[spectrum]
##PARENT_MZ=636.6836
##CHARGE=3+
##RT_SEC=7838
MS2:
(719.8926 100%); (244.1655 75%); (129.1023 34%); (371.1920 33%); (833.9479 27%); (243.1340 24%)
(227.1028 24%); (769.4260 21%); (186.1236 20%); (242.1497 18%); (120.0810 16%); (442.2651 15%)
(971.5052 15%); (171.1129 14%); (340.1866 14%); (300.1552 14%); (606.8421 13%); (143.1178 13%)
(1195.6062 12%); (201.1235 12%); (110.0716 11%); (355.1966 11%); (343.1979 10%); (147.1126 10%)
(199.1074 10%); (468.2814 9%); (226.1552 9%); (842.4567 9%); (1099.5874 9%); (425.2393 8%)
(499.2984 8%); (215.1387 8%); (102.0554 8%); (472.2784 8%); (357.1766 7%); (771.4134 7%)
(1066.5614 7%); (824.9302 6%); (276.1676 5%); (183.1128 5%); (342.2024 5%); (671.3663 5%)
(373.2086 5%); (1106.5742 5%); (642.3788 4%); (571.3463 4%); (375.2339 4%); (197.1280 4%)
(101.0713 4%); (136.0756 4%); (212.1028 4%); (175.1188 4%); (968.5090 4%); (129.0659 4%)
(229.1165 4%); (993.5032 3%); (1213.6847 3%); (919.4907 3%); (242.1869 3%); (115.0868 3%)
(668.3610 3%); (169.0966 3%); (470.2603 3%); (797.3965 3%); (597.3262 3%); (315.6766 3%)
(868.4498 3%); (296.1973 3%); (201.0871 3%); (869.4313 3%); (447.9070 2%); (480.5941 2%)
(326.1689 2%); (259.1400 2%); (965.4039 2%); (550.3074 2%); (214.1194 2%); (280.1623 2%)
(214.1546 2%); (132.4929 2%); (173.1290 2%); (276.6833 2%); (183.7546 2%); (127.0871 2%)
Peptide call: AGIEVPEIKEAEAVVEPK
P(correct): 99%
Other candidates: n/a
Modifications: none; Error: +2.0 ppm; Matched intensity: 78%; Backbone bonds with an ion: 15 of 17; Protein match: Peptidyl-glycine alpha-amidating monooxygenase (Pam, P97467); Stretches of unproven order: A1-G2, A11-E12
Marked peaks: 719.89 is y13++, 244.17 is y2, 129.10 is y1-H2O, 371.19 is b4, 833.95 is y15++, 243.13 is internal-IE, 227.10 is internal-PE, 769.43 is y14++, 242.15 is b3, 442.27 is a5, 971.51 is y9, 171.11 is internal-GI, 340.19 is internal-PEI, 300.16 is internal-GIE, 606.84 is y11++, 143.12 is internal-GI-CO, 201.12 is internal-EV-CO, 355.20 is y3-H2O, 343.20 is a4, 147.11 is y1, 199.11 is internal-PE-CO, 468.28 is internal-PEIK, 226.16 is y2-H2O, 842.46 is y8, 1099.59 is y10, 425.24 is internal-VVEP, 215.14 is internal-IE-CO, 102.06 is immonium E, 472.28 is y4, 342.20 is internal-IEV, 671.37 is y12++, 373.21 is y3, 642.38 is y6, 571.35 is y5, 197.13 is internal-VP, 101.07 is a2, 129.07 is b2, 229.12 is internal-EV, 242.19 is internal-IK, 668.36 is internal-PEIKEA, 470.26 is b5, 597.33 is internal-PEIKE, 201.09 is internal-EA, 326.17 is internal-EVP, 550.31 is y10++, 214.15 is a3

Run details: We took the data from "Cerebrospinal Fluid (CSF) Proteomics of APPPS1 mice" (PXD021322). The sample is from Mus musculus. The digesting enzyme was trypsin. Instrument: Q Exactive (fragmentation by HCD).